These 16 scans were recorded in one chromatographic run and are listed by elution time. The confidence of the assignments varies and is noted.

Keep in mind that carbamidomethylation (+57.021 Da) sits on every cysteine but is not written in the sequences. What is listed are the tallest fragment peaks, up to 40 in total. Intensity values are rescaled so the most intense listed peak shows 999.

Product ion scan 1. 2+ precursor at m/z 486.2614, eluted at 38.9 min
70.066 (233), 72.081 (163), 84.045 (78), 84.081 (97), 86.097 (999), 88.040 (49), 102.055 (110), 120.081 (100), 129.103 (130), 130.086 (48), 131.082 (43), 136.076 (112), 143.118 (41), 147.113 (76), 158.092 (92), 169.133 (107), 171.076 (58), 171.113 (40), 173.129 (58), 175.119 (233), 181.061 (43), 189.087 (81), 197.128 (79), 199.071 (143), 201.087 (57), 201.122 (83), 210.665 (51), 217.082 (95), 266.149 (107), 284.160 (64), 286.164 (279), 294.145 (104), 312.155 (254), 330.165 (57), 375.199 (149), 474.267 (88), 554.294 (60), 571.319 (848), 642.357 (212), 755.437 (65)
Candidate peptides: {"ESLAPVAER": 0.95}
Fragment matches:
70.066  imm(P)
72.081  imm(V)
84.045  imm(E-18)
86.097  imm(L/I)
102.055  a1
143.118  internal VA-28
158.092  y1-17
169.133  internal PV-28
171.113  internal VA
173.129  internal SL-28
175.119  y1
189.087  a2
197.128  internal PV
199.071  b2-18
201.087  internal AE
201.122  internal SL
217.082  b2
286.164  y5^2+
312.155  b3-18
330.165  b3
375.199  y3
474.267  y4
554.294  y5-17
571.319  y5
642.357  y6
755.437  y7

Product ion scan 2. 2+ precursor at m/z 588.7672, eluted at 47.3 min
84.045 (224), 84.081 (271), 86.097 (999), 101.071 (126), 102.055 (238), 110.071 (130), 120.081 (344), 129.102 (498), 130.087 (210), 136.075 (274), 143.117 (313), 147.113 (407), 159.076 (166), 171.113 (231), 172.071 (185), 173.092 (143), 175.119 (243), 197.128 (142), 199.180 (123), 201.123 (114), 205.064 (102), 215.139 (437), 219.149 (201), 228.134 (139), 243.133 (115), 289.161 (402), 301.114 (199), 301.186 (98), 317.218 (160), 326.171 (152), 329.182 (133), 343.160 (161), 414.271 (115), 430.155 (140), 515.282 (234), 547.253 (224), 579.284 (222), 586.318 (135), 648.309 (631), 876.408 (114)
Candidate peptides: {"NGEEVPFDNR": 0.95}
Fragment matches:
84.045  imm(E-18)
102.055  imm(E)
120.081  imm(F)
172.071  b2
175.119  y1
289.161  y2
301.114  b3
326.171  internal EVP
430.155  b4
648.309  y5

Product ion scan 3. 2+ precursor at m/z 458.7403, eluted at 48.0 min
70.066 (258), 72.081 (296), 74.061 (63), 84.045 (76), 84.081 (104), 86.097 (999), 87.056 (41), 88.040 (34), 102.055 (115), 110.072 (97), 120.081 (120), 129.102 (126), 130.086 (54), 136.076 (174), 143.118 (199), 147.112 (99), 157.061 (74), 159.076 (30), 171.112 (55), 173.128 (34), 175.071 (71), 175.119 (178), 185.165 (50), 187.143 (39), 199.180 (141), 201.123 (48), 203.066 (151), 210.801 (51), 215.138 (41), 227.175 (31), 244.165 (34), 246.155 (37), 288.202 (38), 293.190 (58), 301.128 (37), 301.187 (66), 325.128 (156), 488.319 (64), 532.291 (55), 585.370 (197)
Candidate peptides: {"SDEPSLLR": 0.90}
Fragment matches:
70.066  imm(P)
84.045  imm(E-18)
86.097  imm(L/I)
88.040  imm(D)
102.055  imm(E)
173.128  internal SL-28
175.071  a2
175.119  y1
199.180  internal LL-28
201.123  internal SL
203.066  b2
227.175  internal LL
288.202  y2
293.190  y5^2+
488.319  y4
585.370  y5

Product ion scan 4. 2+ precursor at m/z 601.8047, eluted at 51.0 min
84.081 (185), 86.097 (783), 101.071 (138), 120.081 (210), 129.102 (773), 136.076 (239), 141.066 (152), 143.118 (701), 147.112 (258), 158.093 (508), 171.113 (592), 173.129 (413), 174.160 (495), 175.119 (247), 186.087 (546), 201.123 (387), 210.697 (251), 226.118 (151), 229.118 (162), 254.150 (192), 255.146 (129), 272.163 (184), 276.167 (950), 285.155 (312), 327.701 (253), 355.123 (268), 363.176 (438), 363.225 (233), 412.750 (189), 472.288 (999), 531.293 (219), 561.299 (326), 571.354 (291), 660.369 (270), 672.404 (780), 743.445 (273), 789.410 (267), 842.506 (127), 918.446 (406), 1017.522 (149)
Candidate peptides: {"NAVEEVGIDTR": 0.98}
Fragment matches:
86.097  imm(L/I)
158.093  a2
175.119  y1
186.087  b2
276.167  y2
285.155  b3
561.299  y5
660.369  y6
789.410  y7
918.446  y8
1017.522  y9

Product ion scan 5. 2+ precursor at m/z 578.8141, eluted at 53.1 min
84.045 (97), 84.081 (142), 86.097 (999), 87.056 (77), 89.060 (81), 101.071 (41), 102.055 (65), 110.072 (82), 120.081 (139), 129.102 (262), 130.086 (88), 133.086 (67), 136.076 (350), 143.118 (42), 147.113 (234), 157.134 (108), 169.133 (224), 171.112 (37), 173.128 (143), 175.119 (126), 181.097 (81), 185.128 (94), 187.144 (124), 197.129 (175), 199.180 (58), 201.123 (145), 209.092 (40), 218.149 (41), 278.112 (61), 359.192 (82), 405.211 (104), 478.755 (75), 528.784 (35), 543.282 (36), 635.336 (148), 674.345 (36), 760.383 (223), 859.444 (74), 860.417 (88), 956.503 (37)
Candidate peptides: {"LSPVSLNSPDK": 0.90}
Fragment matches:
84.081  imm(K-17)
86.097  imm(L/I)
87.056  imm(N)
129.102  y1-18
130.086  y1-17
147.113  y1
169.133  internal PV-28
173.128  a2
197.129  internal PV
201.123  b2
359.192  y3
478.755  y9^2+
760.383  y7
859.444  y8
956.503  y9

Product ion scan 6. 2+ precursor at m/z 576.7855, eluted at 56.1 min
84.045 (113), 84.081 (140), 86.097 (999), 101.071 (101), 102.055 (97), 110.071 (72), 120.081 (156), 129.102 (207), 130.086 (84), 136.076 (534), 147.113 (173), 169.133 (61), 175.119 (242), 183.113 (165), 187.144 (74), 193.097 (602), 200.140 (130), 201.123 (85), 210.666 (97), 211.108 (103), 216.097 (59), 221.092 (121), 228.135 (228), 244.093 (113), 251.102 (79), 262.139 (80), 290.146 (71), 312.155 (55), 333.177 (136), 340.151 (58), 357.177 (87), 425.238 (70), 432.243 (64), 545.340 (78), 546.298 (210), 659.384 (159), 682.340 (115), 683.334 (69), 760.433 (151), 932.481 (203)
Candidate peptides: {"GGESNYSLLGR": 0.75, "NWGLSVYADK": 0.10}
Fragment matches (first sequence):
84.045  imm(E-18)
86.097  imm(L/I)
102.055  imm(E)
136.076  imm(Y)
175.119  y1
216.097  a3
244.093  b3
545.340  y5

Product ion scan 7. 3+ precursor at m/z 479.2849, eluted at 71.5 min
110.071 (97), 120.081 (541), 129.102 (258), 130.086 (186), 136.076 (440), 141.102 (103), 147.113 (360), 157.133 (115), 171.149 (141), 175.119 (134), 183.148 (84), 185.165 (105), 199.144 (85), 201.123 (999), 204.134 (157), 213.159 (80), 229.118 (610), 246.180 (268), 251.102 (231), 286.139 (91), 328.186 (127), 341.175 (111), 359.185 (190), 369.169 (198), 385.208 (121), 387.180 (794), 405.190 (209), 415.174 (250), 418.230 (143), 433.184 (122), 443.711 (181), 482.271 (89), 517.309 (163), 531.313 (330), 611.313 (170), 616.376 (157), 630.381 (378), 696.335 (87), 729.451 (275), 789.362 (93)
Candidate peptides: unidentified

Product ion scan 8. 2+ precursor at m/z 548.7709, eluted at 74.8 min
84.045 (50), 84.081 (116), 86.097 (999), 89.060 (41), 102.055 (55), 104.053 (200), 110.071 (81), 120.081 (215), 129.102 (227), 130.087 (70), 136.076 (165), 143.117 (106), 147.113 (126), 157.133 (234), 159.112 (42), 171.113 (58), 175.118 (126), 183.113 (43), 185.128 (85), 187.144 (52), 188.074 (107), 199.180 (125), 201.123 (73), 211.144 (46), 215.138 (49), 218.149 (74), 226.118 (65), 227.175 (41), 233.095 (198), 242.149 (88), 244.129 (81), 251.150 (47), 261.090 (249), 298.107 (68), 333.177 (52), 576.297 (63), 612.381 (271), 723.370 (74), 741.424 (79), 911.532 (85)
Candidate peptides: {"MELFGSVDKA": 0.90}
Fragment matches:
84.045  imm(E-18)
84.081  imm(K-17)
86.097  imm(L/I)
102.055  imm(E)
104.053  imm(M)
120.081  imm(F)
201.123  y2-17
218.149  y2
233.095  a2
244.129  internal DK
261.090  b2
333.177  y3
576.297  y6
723.370  y7

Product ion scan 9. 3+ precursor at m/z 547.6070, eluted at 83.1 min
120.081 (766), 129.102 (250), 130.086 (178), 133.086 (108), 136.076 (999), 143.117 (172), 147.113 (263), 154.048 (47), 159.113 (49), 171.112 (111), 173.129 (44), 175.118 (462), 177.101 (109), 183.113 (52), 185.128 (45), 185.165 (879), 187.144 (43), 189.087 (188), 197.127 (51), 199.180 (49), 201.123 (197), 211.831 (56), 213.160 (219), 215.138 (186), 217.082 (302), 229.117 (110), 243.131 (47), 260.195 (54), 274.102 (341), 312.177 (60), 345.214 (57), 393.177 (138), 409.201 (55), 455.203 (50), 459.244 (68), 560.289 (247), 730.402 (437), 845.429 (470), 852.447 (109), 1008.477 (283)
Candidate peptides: no peptide assigned

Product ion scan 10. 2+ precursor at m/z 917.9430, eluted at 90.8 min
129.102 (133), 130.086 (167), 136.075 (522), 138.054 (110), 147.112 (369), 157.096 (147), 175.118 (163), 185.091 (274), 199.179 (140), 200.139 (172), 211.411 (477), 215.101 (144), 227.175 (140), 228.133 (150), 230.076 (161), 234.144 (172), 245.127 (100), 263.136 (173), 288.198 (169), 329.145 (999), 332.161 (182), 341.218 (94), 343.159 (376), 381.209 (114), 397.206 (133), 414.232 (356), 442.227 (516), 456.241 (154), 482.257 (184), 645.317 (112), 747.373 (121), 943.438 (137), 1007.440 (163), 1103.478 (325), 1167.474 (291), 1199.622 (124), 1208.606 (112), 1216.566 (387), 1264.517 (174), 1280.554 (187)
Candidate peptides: {"VDNLILCGGM[Oxidation]TYTFSK": 0.98}
Fragment matches:
129.102  y1-18
130.086  y1-17
136.075  imm(Y)
147.112  y1
199.179  internal LI-28
200.139  internal NL-28
215.101  b2
227.175  internal LI
228.133  internal NL
230.076  internal DN
234.144  y2
329.145  b3
341.218  internal NLI
343.159  internal DNL
381.209  y3
414.232  a4
442.227  b4
456.241  internal DNLI
482.257  y4
645.317  y5
943.438  y9-64
1007.440  y9
1103.478  y10-64
1167.474  y10
1216.566  y11-64
1280.554  y11

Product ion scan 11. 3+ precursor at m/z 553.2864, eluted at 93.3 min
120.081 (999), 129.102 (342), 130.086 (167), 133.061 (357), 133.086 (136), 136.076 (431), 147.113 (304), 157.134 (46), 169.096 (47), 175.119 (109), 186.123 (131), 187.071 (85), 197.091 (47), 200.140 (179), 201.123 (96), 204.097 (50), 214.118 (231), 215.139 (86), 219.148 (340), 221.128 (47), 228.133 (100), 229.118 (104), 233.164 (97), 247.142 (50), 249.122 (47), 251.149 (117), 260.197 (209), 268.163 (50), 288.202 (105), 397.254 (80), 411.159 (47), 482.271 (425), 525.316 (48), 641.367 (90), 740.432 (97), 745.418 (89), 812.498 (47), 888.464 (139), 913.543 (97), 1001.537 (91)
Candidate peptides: {"VFGESHIDEIAAELK": 0.90}
Fragment matches:
120.081  imm(F)
129.102  y1-18
130.086  y1-17
147.113  y1
219.148  a2
247.142  b2
260.197  y2
411.159  internal GESH
888.464  y8
1001.537  y9

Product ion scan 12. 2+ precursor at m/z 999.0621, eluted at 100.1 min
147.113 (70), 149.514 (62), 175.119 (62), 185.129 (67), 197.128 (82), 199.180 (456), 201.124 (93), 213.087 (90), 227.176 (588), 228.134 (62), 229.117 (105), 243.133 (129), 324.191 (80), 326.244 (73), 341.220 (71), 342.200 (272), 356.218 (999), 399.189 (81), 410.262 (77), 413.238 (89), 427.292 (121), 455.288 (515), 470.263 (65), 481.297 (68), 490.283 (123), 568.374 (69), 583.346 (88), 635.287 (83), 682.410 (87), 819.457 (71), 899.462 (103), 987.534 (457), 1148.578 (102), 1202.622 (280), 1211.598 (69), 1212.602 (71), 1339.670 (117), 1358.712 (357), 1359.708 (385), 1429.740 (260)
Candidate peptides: unknown

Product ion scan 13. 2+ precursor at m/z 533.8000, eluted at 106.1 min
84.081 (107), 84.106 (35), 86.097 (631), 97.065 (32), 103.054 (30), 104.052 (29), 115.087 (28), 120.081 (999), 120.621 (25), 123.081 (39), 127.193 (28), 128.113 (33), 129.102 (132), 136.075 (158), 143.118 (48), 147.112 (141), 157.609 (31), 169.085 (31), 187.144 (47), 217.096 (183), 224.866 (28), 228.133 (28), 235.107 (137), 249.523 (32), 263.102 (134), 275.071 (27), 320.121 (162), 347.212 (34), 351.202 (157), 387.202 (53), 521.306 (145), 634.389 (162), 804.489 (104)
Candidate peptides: unknown

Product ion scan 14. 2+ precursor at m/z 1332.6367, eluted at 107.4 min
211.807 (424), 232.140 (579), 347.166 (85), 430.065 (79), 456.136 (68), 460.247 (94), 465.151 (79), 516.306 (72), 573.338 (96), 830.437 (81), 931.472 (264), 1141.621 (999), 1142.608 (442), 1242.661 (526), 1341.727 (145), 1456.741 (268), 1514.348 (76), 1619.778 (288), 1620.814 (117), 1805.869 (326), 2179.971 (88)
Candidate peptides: unknown

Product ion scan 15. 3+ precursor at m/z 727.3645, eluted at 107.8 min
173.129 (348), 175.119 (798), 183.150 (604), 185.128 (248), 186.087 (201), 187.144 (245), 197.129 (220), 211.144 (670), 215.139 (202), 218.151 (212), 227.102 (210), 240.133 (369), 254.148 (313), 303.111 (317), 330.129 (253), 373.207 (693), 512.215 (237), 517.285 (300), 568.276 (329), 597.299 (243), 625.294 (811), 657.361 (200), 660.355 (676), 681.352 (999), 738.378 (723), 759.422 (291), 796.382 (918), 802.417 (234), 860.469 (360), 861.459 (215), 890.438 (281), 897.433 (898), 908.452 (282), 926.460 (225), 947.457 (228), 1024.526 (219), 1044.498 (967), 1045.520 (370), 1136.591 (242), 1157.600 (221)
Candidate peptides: {"STADHIITSPLFTDLTYER": 0.99}
Fragment matches:
175.119  y1
183.150  internal PL-28
187.144  internal IT-28
197.129  internal IT-18
211.144  internal PL
215.139  internal IT
512.215  b5
568.276  y4
597.299  a6
625.294  b6
681.352  y5
738.378  b7
796.382  y6
897.433  y7
908.452  b9-18
926.460  b9
1044.498  y8
1136.591  b11

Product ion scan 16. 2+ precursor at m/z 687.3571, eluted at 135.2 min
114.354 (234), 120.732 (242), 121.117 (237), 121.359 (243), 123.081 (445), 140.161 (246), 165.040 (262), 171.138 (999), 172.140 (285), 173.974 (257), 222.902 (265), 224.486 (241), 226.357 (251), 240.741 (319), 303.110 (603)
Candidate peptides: {"[Acetyl]-METTLIYFSVK": 0.55}
Fragment matches:
303.110  b2

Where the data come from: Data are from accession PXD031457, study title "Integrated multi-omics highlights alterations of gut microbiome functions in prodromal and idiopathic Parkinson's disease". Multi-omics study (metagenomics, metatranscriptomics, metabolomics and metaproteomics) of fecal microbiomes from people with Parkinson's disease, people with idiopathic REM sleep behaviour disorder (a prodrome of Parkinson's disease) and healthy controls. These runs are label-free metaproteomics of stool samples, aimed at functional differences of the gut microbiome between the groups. Experimental condition: organism: human gut metagenome; material: feces. The digesting enzyme was trypsin. These spectra were measured on Q Exactive HF.